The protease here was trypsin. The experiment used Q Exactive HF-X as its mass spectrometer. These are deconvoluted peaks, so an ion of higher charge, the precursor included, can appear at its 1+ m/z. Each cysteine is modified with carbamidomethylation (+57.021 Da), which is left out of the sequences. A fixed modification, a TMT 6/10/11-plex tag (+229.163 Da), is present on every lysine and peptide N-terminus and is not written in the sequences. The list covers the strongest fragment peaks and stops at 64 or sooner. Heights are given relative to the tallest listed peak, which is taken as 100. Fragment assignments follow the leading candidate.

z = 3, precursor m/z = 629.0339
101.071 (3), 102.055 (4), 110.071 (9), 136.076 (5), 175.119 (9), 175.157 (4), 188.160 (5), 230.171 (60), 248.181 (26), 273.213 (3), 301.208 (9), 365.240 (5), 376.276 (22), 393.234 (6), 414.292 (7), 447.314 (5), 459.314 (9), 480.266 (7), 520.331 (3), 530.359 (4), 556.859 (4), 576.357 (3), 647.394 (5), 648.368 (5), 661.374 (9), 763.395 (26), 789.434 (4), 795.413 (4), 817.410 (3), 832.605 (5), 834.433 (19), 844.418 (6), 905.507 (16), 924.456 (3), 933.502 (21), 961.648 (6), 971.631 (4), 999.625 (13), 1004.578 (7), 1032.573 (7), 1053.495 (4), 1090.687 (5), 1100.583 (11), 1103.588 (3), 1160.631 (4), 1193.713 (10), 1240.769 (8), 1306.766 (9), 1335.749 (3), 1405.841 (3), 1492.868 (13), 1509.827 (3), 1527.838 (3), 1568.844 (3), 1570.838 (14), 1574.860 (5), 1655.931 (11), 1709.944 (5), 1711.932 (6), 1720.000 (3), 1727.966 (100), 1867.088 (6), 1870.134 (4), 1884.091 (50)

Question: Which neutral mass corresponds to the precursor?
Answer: Taking the proton mass 1.00728 off the m/z and then multiplying by 3 gives 1884.080 Da.

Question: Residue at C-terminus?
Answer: That is lysine (K).

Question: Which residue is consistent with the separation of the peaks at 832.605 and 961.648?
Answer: Observed 129.043, residue mass 129.043, matched to glutamate (E).

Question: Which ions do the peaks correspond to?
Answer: y1 = 376.276; y3 = 832.605; y4 = 961.648; y5 = 1090.687; y7 = 1306.766; y8 = 1405.841; y9 = 1492.868; b1 = 393.234; b2 = 480.266; b5 = 795.413; b6 = 924.456; b7 = 1053.495; b9 = 1509.827; a1 = 365.240; immonium E = 102.055; immonium Y = 136.076; intact tag = 230.171

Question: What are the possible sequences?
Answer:
#1 YSVSEEEVKK (firm, 99%)